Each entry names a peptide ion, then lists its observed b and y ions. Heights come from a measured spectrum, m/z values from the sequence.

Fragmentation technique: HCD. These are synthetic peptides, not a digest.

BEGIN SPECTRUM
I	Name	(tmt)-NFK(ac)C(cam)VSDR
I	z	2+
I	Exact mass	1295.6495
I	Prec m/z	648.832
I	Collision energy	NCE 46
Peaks
"953.45","30" [y7] "821.42","50" [b4] "806.38","20" [y6] "661.39","180" [b3] "636.28","50" [y5] "504.26","30" [b6 2+]
"491.28","200" [b2] "476.25","60" [y4] "377.18","80" [y3] "344.21","420" [b1] "290.15","70" [y2] "175.12","1000" [y1]
END SPECTRUM

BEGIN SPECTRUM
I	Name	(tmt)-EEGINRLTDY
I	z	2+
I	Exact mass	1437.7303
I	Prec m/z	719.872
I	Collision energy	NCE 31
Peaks
"1080.53","62" [y9] "951.49","125" [y8] "772.40","62" [b5] "658.36","125" [b4] "629.34","1000" [b9 2+] "545.28","62" [b3]
"488.26","125" [b2] "464.76","125" [b6 2+] "359.21","125" [b1]
END SPECTRUM

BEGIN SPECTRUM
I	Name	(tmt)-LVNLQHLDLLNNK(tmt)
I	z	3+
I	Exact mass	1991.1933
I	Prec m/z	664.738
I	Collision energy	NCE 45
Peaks
"1058.64","20" [y7] "945.56","60" [y6] "934.57","20" [b6] "830.53","50" [y5] "797.51","480" [b5] "717.45","100" [y4]
"669.45","420" [b4] "604.36","200" [y3] "581.84","90" [b8 2+] "556.37","1000" [b3] "524.33","10" [b7 2+] "490.32","160" [y2]
"467.79","70" [b6 2+] "442.32","320" [b2] "376.28","150" [y1] "343.25","320" [b1]
END SPECTRUM

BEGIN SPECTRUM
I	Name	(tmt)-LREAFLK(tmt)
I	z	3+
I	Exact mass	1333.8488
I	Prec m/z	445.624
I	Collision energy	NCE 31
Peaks
"959.59","50" [b6] "846.50","50" [b5] "836.51","80" [y5] "707.47","160" [y4] "699.44","20" [b4] "636.43","240" [y3]
"628.40","20" [b3] "496.81","30" [y6 2+] "489.36","610" [y2] "480.30","110" [b6 2+] "423.76","140" [b5 2+] "376.28","1000" [y1]
"350.22","120" [b4 2+] "343.25","70" [b1] "318.72","20" [y3 2+] "314.70","190" [b3 2+] "250.18","210" [b2 2+] "245.18","60" [y2 2+]
END SPECTRUM

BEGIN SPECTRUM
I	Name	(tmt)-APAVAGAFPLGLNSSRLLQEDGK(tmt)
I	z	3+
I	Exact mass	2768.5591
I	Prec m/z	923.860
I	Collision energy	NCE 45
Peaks
"1856.04","40" [y15] "1645.91","30" [y13] "1475.80","20" [y11] "1361.76","20" [y10] "1181.69","30" [b11] "1066.09","20" [y18 2+]
"1037.58","10" [y17 2+] "1031.59","90" [y7] "1002.06","30" [y16 2+] "928.53","100" [y15 2+] "918.51","110" [y6] "880.00","10" [y14 2+]
"823.46","20" [y13 2+] "805.43","120" [y5] "767.46","340" [b7] "696.42","300" [b6] "681.38","30" [y10 2+] "677.37","130" [y4]
"639.40","130" [b5] "568.37","340" [b4] "548.32","130" [y3] "469.30","460" [b3] "433.30","670" [y2] "398.26","150" [b2]
"376.28","120" [y1] "301.21","1000" [b1]
END SPECTRUM

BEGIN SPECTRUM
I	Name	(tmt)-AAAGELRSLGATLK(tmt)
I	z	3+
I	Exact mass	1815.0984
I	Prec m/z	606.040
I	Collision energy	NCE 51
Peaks
"918.58","50" [y7] "898.53","20" [b7] "831.55","70" [y6] "758.46","10" [y13 2+] "742.43","160" [b6] "718.47","200" [y5]
"664.38","20" [b12 2+] "661.44","70" [y4] "629.35","920" [b5] "613.86","20" [b11 2+] "594.39","30" [y9 2+] "590.41","160" [y3]
"578.34","30" [b10 2+] "537.85","10" [y8 2+] "500.30","610" [b4] "493.29","10" [b8 2+] "489.36","260" [y2] "449.77","80" [b7 2+]
"443.28","560" [b3] "376.28","880" [y1] "372.24","750" [b2] "301.21","1000" [b1]
END SPECTRUM

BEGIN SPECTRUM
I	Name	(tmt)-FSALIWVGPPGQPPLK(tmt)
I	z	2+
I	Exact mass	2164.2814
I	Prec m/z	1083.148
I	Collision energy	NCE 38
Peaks
"1404.82","10" [y11] "1218.74","20" [y10] "1119.67","100" [y9] "1103.65","60" [b8] "1062.65","100" [y8] "1046.62","100" [b7]
"965.60","60" [y7] "947.56","180" [b6] "868.55","20" [y6] "811.52","10" [y5] "761.48","510" [b5] "683.47","1000" [y4]
"648.39","610" [b4] "586.41","140" [y3] "535.31","350" [b3] "531.83","40" [y8 2+] "489.36","30" [y2] "464.27","110" [b2]
"377.24","80" [b1] "376.28","160" [y1]
END SPECTRUM

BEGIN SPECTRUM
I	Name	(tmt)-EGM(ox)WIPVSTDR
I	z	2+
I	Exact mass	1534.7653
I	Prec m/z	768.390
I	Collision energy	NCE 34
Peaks
"973.51","91" [y8] "862.43","182" [b5] "787.43","182" [y7] "749.35","182" [b4] "674.35","636" [y6] "563.27","91" [b3]
"416.23","182" [b2] "359.21","364" [b1] "175.12","1000" [y1]
END SPECTRUM

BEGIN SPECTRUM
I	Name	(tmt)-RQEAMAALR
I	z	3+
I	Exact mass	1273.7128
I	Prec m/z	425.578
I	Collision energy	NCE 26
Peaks
"987.52","110" [b7] "916.49","20" [b6] "889.46","50" [y8] "761.40","70" [y7] "632.35","260" [y6] "561.32","390" [y5]
"550.81","420" [b8 2+] "494.27","1000" [b7 2+] "458.75","270" [b6 2+] "430.28","430" [y4] "423.23","100" [b5 2+] "386.27","40" [b1]
"359.24","140" [y3] "357.71","100" [b4 2+] "322.19","330" [b3 2+] "288.20","50" [y2] "281.16","50" [y5 2+] "257.67","70" [b2 2+]
"193.64","80" [b1 2+] "175.12","520" [y1]
END SPECTRUM

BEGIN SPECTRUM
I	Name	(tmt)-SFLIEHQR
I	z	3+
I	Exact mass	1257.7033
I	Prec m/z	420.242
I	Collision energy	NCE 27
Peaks
"819.48","90" [b5] "690.44","190" [b4] "682.36","180" [y5] "577.35","1000" [b3] "569.28","690" [y4] "478.77","30" [b6 2+]
"464.27","700" [b2] "440.24","560" [y3] "398.23","10" [y6 2+] "341.69","90" [y5 2+] "317.20","90" [b1] "303.18","200" [y2]
"285.14","70" [y4 2+] "220.62","240" [y3 2+] "175.12","130" [y1]
END SPECTRUM